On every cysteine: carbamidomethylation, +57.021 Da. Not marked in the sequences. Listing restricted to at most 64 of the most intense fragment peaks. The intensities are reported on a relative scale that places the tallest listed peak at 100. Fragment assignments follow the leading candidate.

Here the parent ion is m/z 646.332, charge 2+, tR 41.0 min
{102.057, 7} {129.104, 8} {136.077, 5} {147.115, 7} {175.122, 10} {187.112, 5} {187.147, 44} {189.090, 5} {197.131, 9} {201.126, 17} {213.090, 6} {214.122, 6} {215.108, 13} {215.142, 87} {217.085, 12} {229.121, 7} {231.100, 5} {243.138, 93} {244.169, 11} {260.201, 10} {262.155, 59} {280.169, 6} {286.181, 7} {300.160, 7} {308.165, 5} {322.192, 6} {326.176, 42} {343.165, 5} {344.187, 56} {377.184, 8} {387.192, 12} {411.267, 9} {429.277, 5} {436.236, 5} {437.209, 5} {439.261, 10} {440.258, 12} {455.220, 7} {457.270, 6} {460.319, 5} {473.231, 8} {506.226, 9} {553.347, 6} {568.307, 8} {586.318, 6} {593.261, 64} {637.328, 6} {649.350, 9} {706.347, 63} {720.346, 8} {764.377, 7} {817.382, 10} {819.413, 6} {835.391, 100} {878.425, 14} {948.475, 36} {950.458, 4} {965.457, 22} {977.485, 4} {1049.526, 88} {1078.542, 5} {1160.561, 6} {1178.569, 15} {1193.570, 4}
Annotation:
ion	m/z
y7	835.39
b2	243.14
y9	1049.53
a2	215.14
y5	593.26
y6	706.35
y2	262.16
b3	344.19
b3-18	326.18
y8	948.48
IS internal	201.13
y10	1178.57
SE internal	217.09
y7-18	817.38
b4-18	439.26
y1	175.12
y4	506.23
y3	377.18
ETIE internal	473.23
b5-18	568.31
imm. E	102.06
b5	586.32
y10-18	1160.56
b4	457.27
ET-18 internal	213.09
precursor-18(2+)	637.33
ET internal	231.10
a4	429.28
SE-28 internal	189.09
Possible identities:
  IETIEISEDSR, confident, 99%
Calculated monoisotopic mass: 1290.6303 Da; Bond coverage: 10 of 10; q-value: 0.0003; From protein: DNA-directed RNA polymerase subunit alpha (rpoA, A0A1D2KUK9); Stretches of unproven order: none
Another precursor seems to contribute: VNEMVEAMAGNK/2 at m/z 646.81, with y1 147.12, b2 214.12, b3 343.17, y7 720.35, y8 819.41, y9 950.46

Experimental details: Conditions of this sample: material: bacterial cells; medium: meat simulation medium; time: exponential growth phase. Enzyme used for proteolysis: trypsin. Fragmentation by HCD; spectra measured on Q Exactive HF-X.